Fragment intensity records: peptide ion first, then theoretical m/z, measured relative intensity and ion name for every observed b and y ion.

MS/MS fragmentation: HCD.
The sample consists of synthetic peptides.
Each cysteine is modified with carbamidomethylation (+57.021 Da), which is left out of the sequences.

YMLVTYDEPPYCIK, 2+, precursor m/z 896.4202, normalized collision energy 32
1. [147.113,6] = y1
2. [260.197,3] = y2
3. [295.111,90] = b2
4. [408.195,38] = b3
5. [420.228,11] = y3
6. [507.264,4] = b4
7. [583.291,2] = y4
8. [680.344,13] = y5
9. [777.396,100] = y6
10. [906.439,18] = y7
11. [1021.466,16] = y8
12. [1184.529,21] = y9
13. [1285.577,41] = y10
14. [1384.645,13] = y11
15. [1497.729,7] = y12

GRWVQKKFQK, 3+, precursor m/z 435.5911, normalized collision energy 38
1. [147.113,33] = y1
2. [200.608,4] = b3²⁺
3. [214.130,100] = b2
4. [275.171,11] = y2
5. [400.209,79] = b3
6. [422.240,39] = y3
7. [442.267,10] = b7²⁺
8. [499.278,81] = b4
9. [515.801,8] = b8²⁺
10. [550.335,31] = y4
11. [627.336,49] = b5
12. [678.430,9] = y5
13. [755.431,43] = b6
14. [883.526,9] = b7

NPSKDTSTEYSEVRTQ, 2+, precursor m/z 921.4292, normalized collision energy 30
1. [147.076,3] = y1
2. [212.103,74] = b2
3. [248.124,7] = y2
4. [299.135,21] = b3
5. [404.225,30] = y3
6. [427.230,20] = b4
7. [503.294,50] = y4
8. [542.257,30] = b5
9. [632.336,14] = y5
10. [643.305,14] = b6
11. [719.368,43] = y6
12. [730.337,6] = b7
13. [772.365,47] = y13²⁺
14. [797.871,10] = b14²⁺
15. [815.881,36] = y14²⁺
16. [831.384,4] = b8
17. [864.408,81] = y15²⁺
18. [882.432,59] = y7
19. [960.427,9] = b9
20. [1011.474,33] = y8
21. [1112.522,41] = y9
22. [1199.554,61] = y10
23. [1300.602,59] = y11
24. [1415.629,100] = y12
25. [1543.724,20] = y13
26. [1630.755,11] = y14

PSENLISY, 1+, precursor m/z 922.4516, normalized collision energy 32
1. [185.092,12] = b2
2. [269.113,2] = y2
3. [314.135,22] = b3
4. [382.197,1] = y3
5. [428.178,75] = b4
6. [541.262,100] = b5
7. [609.324,13] = y5
8. [654.346,15] = b6
9. [741.378,5] = b7

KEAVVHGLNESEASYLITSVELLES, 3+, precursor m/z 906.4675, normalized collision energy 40
1. [106.050,36] = y1
2. [235.092,10] = y2
3. [258.145,12] = b2
4. [329.182,10] = b3
5. [348.177,4] = y3
6. [361.203,6] = b7²⁺
7. [428.250,17] = b4
8. [474.767,7] = b9²⁺
9. [527.319,19] = b5
10. [539.288,10] = b10²⁺
11. [582.804,14] = b11²⁺
12. [647.325,36] = b12²⁺
13. [664.378,24] = b6
14. [682.844,60] = b13²⁺
15. [721.399,11] = b7
16. [726.360,100] = b14²⁺
17. [807.892,100] = b15²⁺
18. [834.483,12] = b8
19. [864.434,90] = b16²⁺
20. [920.976,14] = b17²⁺
21. [948.526,12] = b9
22. [1077.569,14] = b10
23. [1164.601,8] = b11

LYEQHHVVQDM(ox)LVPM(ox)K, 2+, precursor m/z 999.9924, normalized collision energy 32
1. [147.113,4] = y1
2. [277.155,2] = b2
3. [294.148,6] = y2
4. [391.201,100] = y3
5. [406.197,1] = b3
6. [490.269,4] = y4
7. [534.256,1] = b4
8. [567.788,1] = b9²⁺
9. [625.302,10] = b10²⁺
10. [671.315,6] = b5
11. [698.819,18] = b11²⁺
12. [755.361,9] = b12²⁺
13. [804.896,4] = b13²⁺
14. [808.374,12] = b6
15. [907.442,15] = b7
16. [1006.510,11] = b8
17. [1092.543,2] = y9
18. [1134.569,5] = b9
19. [1191.611,2] = y10
20. [1249.596,8] = b10
21. [1328.670,3] = y11
22. [1396.631,3] = b11
23. [1509.715,9] = b12
24. [1608.784,24] = b13

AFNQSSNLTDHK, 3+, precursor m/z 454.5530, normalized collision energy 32
1. [147.113,28] = y1
2. [219.113,50] = b2
3. [250.627,4] = y4²⁺
4. [284.172,100] = y2
5. [333.156,6] = b3
6. [399.199,36] = y3
7. [451.222,10] = y8²⁺
8. [500.246,77] = y4
9. [515.252,6] = y9²⁺
10. [613.330,28] = y5
11. [727.373,31] = y6
12. [814.405,48] = y7
13. [901.437,99] = y8

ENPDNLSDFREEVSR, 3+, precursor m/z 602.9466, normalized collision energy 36
1. [175.119,13] = y1
2. [244.093,10] = b2
3. [262.151,3] = y2
4. [361.219,9] = y3
5. [388.206,3] = y6²⁺
6. [461.741,100] = y7²⁺
7. [490.262,5] = y4
8. [519.254,7] = y8²⁺
9. [562.770,24] = y9²⁺
10. [619.305,23] = y5
11. [676.334,57] = y11²⁺
12. [733.847,43] = y12²⁺
13. [782.374,66] = y13²⁺
14. [922.474,2] = y7

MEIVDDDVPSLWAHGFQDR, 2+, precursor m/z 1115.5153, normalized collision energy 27
1. [175.119,7] = y1
2. [261.090,27] = b2
3. [374.174,33] = b3
4. [473.243,13] = b4
5. [588.270,7] = b5
6. [622.294,20] = y5
7. [657.323,13] = y11²⁺
8. [759.353,20] = y6
9. [764.371,7] = y13²⁺
10. [818.324,27] = b7
11. [830.390,20] = y7
12. [917.392,13] = b8
13. [928.932,7] = y16²⁺
14. [985.474,13] = y17²⁺
15. [1016.470,20] = y8
16. [1313.639,100] = y11
17. [1412.707,13] = y12

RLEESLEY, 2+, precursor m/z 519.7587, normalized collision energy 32
1. [182.081,100] = y1
2. [270.192,2] = b2
3. [308.158,1] = b5²⁺
4. [311.124,3] = y2
5. [399.235,5] = b3
6. [528.278,14] = b4
7. [615.310,57] = b5
8. [728.394,72] = b6
9. [857.436,99] = b7

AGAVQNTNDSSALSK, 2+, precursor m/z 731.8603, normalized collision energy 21
1. [200.103,29] = b3
2. [234.145,57] = y2
3. [299.171,71] = b4
4. [347.229,14] = y3
5. [427.230,43] = b5
6. [582.778,43] = y11²⁺
7. [592.330,14] = y6
8. [632.312,43] = y12²⁺
9. [667.831,14] = y13²⁺
10. [821.400,29] = y8
11. [922.448,43] = y9
12. [1036.491,100] = y10
13. [1164.549,86] = y11
14. [1229.576,29] = b13